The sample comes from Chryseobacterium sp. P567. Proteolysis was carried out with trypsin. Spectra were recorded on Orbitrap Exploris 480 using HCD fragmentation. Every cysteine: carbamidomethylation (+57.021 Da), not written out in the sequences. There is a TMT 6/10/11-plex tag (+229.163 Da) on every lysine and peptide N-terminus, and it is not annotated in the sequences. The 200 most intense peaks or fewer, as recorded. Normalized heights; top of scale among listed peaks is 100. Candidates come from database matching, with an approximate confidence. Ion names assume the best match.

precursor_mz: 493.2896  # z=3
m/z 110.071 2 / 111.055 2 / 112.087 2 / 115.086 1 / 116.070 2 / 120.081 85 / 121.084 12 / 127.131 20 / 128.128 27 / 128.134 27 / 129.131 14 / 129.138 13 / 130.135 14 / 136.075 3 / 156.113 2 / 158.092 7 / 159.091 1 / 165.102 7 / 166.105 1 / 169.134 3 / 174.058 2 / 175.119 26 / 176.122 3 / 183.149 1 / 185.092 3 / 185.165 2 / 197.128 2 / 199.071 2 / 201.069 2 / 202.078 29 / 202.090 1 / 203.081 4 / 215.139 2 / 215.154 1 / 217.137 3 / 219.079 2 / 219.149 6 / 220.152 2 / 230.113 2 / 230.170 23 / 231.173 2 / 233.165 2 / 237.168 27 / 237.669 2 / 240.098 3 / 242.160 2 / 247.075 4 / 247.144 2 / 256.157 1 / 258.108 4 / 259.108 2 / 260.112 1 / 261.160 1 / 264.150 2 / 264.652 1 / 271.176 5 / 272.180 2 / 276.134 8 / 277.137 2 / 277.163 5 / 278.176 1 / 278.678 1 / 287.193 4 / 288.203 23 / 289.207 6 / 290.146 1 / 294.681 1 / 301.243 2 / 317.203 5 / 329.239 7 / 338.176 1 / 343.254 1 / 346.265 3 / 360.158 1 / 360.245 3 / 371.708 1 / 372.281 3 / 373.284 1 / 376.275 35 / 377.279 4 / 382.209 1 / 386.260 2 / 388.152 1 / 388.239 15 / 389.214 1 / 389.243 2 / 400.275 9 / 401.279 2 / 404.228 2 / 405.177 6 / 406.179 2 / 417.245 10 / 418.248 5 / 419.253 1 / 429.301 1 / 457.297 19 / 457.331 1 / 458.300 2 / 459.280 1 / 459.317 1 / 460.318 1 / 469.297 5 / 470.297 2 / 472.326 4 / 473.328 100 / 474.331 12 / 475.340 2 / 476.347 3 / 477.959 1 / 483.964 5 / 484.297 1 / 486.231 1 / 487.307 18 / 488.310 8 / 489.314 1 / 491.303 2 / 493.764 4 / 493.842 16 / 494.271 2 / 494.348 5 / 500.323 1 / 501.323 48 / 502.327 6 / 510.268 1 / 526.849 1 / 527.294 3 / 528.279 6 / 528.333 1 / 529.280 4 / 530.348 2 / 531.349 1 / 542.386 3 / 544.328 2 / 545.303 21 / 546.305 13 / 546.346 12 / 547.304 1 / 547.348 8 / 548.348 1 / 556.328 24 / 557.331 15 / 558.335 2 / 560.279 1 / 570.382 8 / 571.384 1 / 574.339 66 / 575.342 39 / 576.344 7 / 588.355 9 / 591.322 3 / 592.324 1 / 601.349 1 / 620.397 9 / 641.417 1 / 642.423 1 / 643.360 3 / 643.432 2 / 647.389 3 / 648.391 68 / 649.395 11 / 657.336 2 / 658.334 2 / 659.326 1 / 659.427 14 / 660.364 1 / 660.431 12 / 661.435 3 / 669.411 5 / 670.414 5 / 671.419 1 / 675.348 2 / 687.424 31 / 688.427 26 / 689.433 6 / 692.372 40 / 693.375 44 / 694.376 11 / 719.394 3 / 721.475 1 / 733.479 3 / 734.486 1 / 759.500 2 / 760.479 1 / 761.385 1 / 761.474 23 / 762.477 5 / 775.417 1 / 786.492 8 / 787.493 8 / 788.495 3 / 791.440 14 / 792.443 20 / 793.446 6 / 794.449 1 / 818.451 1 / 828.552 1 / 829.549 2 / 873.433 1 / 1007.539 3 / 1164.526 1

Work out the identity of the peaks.
120.08 imm F, 574.34 b4, 692.37 y5, 575.34 b4 isotope, 687.42 b5, 128.13 reporter, 128.13 reporter, 175.12 y1, 688.43 b5 isotope, 556.33 b4-H2O, 288.20 y2, 230.17 cleaved tag, 545.30 y4, 127.13 reporter, 487.31 b3, 557.33 b4-H2O isotope, 791.44 y6, 659.43 a5, 129.13 reporter, 130.14 reporter, 546.31 y4 isotope, 129.14 reporter, 660.43 a5 isotope, 546.35 a4, 121.08 imm F isotope, 417.25 y3, 400.28 b2, 488.31 b3 isotope, 547.35 a4 isotope, 786.49 b6, 158.09 y1-NH3, 576.34 b4 2nd isotope, 689.43 b5 2nd isotope, 289.21 y2 isotope, 528.28 y4-NH3, 405.18 int FQE, 271.18 y2-NH3, 469.30 b3-H2O, 418.25 y3 isotope, 669.41 b5-H2O, 287.19 b1, 176.12 y1 isotope, 661.44 a5 2nd isotope, 372.28 a2, 527.29 y4-H2O, 401.28 b2 isotope, 406.18 int FQE isotope, 675.35 y5-NH3, 558.34 b4-H2O 2nd isotope, 112.09 imm R-NH3, 264.15 y4-H2O++, 470.30 b3-H2O isotope, 272.18 y2-NH3 isotope, 231.17 cleaved tag isotope, 548.35 a4 2nd isotope, 547.30 y4 2nd isotope, 459.32 a3, 373.28 a2 isotope, 419.25 y3 2nd isotope, 338.18 y5-NH3++, 489.31 b3 2nd isotope

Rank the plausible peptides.
GLSSIVFQEIR (near certain)